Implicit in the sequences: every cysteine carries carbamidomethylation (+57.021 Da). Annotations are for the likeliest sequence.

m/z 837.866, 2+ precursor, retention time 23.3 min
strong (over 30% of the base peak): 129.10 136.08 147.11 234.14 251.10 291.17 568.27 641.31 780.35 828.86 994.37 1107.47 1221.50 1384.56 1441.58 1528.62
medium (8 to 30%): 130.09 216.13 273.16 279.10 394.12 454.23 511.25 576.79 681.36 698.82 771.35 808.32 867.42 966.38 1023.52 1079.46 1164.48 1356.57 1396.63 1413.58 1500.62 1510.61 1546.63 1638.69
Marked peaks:
y14++ 780.35
y3+ 291.17
y6+ 568.27
y12++ 641.31
b8+ 994.37
b11+ 1221.50
precursor-H2O++ 828.86
b12+ 1384.56
b13+ 1441.58
b9+ 1107.47
b14+ 1528.62
y2+ 234.14
y1+ 147.11
y1-H2O+ 129.10
imm Y 136.08
a2+ 251.10
a12+ 1356.57
y5+ 511.25
y11++ 576.79
y7+ 681.36
b10+ 1164.48
y1-NH3+ 130.09
y4+ 454.23
y9+ 867.42
y13++ 698.82
b6+ 808.32
y2-H2O+ 216.13
a14+ 1500.62
a13+ 1413.58
y10+ 1023.52
y13+ 1396.63
a8+ 966.38
b14-H2O+ 1510.61
b2+ 279.10
y3-H2O+ 273.16
b3+ 394.12
y14-H2O++ 771.35
a9+ 1079.46
First choice: DYDEERGEIGGYGSK, secure, 99%
Formula: C70H103N19O29
Intensity explained: 98%
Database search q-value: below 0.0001
Taxon: Sordaria macrospora
Order not shown by the fragments: G7-E8

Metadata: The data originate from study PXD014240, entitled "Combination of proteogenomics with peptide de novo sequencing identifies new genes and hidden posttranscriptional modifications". Biological source: Sordaria macrospora. Sample details: strain: R19027 (wild type); genotype: wild type; genome: PRJNA391581; material: mycelium; time: 7 days; medium: BMM liquid medium; method: trypsin digestion, pH 8. The protease here was trypsin.